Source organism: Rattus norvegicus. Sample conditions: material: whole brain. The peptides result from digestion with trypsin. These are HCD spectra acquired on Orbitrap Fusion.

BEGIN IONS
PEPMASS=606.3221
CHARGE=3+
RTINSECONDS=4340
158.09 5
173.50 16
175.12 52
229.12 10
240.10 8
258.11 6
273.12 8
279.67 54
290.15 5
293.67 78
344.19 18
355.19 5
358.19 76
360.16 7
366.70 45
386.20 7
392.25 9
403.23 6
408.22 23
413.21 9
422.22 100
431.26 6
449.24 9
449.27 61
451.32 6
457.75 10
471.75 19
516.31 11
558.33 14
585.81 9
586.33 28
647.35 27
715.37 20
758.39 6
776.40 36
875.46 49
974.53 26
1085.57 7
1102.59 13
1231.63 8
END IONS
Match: [TMTpro]-SGHEQVVEMLLDR
Estimated confidence: 99%
Modifications: a TMTpro tag on the N-terminus
Chemical formula: C71[13C]7H130N20[15N]2O25S
Monoisotopic mass: 1815.9474 Da
Precursor mass error: -1.6 ppm
Matched intensity: 80%
Cleavages seen: 12 of 12
Neutral mass: 1815.944 Da
Matched peaks:
  158.09 y(1)-NH3
  175.12 y(1)
  229.12 internal-VE
  240.10 internal-EQ-H2O
  258.11 internal-EQ
  273.12 y(2)-NH3
  290.15 y(2)
  293.67 b(3)^2+
  358.19 b(4)^2+
  360.16 internal-VEM
  386.20 y(3)-NH3
  392.25 b(1)
  403.23 y(3)
  413.21 b(5)-H2O^2+
  422.22 b(5)^2+
  431.26 b(2)-H2O
  449.27 b(2)
  471.75 b(6)^2+
  516.31 y(4)
  558.33 a(3)
  585.81 b(8)^2+
  586.33 b(3)
  647.35 y(5)
  715.37 b(4)
  758.39 y(6)-H2O
  776.40 y(6)
  875.46 y(7)
  974.53 y(8)
  1085.57 y(9)-NH3
  1102.59 y(9)
  1231.63 y(10)